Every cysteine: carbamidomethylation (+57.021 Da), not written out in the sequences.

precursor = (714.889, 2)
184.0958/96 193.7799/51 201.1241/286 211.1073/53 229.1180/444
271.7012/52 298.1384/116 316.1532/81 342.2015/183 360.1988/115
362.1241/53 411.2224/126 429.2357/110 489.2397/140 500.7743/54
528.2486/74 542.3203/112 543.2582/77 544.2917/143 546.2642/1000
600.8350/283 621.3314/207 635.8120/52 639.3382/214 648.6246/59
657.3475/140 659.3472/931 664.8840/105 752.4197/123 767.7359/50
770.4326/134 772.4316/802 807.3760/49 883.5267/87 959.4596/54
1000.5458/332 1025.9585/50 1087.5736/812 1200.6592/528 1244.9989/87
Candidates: {"EVLSK[Succinyl]ILGENAR": "almost certain, 99%"}
Modifications: succinylation on K5 | Chemical formula: C61H105N17O22 | Calculated mass: 1427.7620 Da | Matched intensity: 87% | Bonds covered: 8 of 11 | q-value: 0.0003 | Species: Saccharomyces cerevisiae | Residues whose order the peaks leave open: E1-V2, N10-R12
Explained peaks:
y5	546.26
y6	659.35
y9	1087.57
y7	772.43
y10	1200.66
b2	229.12
y8	1000.55
a2	201.12
y10 2+	600.84
b5-H2O	639.34
b3	342.20
y9 2+	544.29
b5	657.35
y4	489.24
b6	770.43
b4-H2O	411.22
b6-H2O	752.42
int. SK[Succinyl]-H2O	298.14
y3	360.20
int. LSK[Succinyl]I	542.32
b4	429.24
int. SK[Succinyl]	316.15
y5-H2O	528.25
y8 2+	500.77
b2-H2O	211.11

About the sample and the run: Sample species: Saccharomyces cerevisiae. The study maps lysine succinylation of proteins in purified mitochondria of Saccharomyces cerevisiae. Mitoplasts from wild type and an LSC1 deletion strain (succinyl-CoA ligase subunit) were analysed in biological triplicates, with anti-succinyllysine enrichment and a protein background aliquot. The sample: material: mitochondria (mitoplasts); genotype: wild type; extract: anti-succinyllysine enrichment. Enzyme: trypsin. Fragmentation was carried out by HCD, with LTQ Orbitrap Elite as the instrument.